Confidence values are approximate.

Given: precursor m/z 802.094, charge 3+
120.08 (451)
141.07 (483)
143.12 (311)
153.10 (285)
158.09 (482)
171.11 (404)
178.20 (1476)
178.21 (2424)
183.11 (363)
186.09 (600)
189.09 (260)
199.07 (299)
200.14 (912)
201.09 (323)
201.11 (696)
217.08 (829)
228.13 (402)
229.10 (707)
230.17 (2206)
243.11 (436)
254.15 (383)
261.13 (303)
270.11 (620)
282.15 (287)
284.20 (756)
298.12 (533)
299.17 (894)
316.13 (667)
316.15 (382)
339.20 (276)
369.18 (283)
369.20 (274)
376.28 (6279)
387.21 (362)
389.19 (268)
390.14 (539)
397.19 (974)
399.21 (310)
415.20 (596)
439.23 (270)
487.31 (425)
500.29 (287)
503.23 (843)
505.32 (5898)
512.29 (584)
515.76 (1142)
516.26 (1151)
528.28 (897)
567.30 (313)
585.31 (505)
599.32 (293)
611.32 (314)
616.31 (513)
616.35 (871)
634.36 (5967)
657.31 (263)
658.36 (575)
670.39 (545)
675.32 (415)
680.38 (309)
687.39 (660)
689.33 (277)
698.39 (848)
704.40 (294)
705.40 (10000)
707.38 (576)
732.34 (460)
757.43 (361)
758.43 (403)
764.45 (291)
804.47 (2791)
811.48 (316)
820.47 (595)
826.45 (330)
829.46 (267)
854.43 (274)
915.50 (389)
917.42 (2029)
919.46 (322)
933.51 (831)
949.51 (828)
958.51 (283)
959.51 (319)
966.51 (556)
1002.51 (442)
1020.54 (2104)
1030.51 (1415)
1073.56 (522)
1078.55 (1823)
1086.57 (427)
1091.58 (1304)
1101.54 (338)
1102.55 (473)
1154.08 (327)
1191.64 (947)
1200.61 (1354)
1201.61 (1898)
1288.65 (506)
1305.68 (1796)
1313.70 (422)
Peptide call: LGIPMSVLM(ox)GANIASEVAEEK(tmt) (prob. 99%)
Theoretical neutral mass: 2403.2592 Da
Intensity explained: 67%
Bonds covered: 17 of 20
Organism: Mus musculus
Residues whose order the peaks leave open: L1-G2, P4-M5, G10-A11
Fragment assignments: {"143.12": "a2", "153.10": "b2-H2O", "158.09": "AN-CO internal", "171.11": "b2", "186.09": "AN internal", "189.09": "SE-CO internal", "199.07": "SE-H2O internal", "200.14": "NI-CO internal", "201.09": "AE internal", "201.11": "PM-CO internal", "217.08": "SE internal", "228.13": "NI internal", "229.10": "PM internal", "230.17": "whole tag", "243.11": "GAN internal", "261.13": "LM(ox) internal", "284.20": "b3", "298.12": "PMS-H2O internal", "299.17": "ANI internal", "316.13": "PMS internal", "316.15": "SEV internal", "376.28": "y1", "389.19": "LM(ox)GA internal", "390.14": "M(ox)GAN internal", "399.21": "GIPM internal", "415.20": "PMSV internal", "487.31": "y2-H2O", "505.32": "y2", "512.29": "b5", "528.28": "PMSVL internal", "599.32": "b6", "616.35": "y3-H2O", "634.36": "y3", "670.39": "a7", "675.32": "PMSVLM(ox) internal", "680.38": "b7-H2O", "687.39": "y4-H2O", "698.39": "b7", "705.40": "y4", "804.47": "y5", "811.48": "b8", "915.50": "y6-H2O", "933.51": "y6", "958.51": "b9", "959.51": "b9 M+1", "1020.54": "y7", "1073.56": "y8-H2O", "1086.57": "b11", "1091.58": "y8", "1200.61": "b12", "1201.61": "b12 M+1", "1313.70": "b13"}

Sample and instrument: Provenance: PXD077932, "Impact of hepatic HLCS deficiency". The sample originates from Mus musculus. The sample: run type: fraction series; material: liver; genotype: Hlcs floxed; time: 24 h fasted; tmt mix: eGFP-injected control and iCre-injected Hlcs liver knockout; fraction: 2. Protein cleavage by trypsin. The peptide ions were fragmented by HCD; the mass spectrometer was Orbitrap Fusion Lumos.